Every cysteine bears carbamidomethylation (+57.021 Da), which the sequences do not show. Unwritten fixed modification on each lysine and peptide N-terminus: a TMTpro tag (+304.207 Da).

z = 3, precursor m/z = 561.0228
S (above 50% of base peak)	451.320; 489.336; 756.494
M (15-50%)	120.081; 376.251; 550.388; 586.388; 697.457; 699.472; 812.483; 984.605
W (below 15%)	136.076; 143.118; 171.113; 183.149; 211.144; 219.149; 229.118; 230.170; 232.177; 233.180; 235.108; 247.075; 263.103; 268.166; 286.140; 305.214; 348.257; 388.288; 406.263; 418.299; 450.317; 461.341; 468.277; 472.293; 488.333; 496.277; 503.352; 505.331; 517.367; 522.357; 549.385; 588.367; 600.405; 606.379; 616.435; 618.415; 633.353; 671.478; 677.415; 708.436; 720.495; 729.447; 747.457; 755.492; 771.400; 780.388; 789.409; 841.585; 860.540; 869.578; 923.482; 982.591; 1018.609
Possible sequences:
* ALPIGIDFVK, high
PTMs: only the fixed ones
Theoretical neutral mass: 1680.0471 Da
Matched intensity: 84%
Measured neutral mass: 1680.047 Da
Fragment annotation: b2 at 489.336, y1 at 451.320, b5 at 756.494, y2 at 550.388, Imm-F at 120.081, b4 at 699.472, b3 at 586.388, b7 at 984.605, b1 at 376.251, y4 at 812.483, y3 at 697.457, int. IG-CO at 143.118, int. GID at 286.140, int. DF-CO at 235.108, int. PIGID at 496.277, int. IG at 171.113, a4 at 671.478, cleaved tag at 305.214, int. PIG at 268.166, int. LP-CO at 183.149, int. DF at 263.103, a2 at 461.341, y6 at 982.591, b6 at 869.578, a1 at 348.257, int. ID at 229.118, int. LP at 211.144, a6 at 841.585

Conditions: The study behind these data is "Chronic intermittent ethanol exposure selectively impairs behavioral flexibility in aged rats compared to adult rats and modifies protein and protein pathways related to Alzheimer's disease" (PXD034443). The sample was obtained from Rattus norvegicus. The sample: material: hippocampus; time: aged (70 weeks old at start); tmt mix: ethanol gavage and water gavage rats; fraction: 5. The protein sample was treated with trypsin for digestion. Note that the instrument was Q Exactive HF.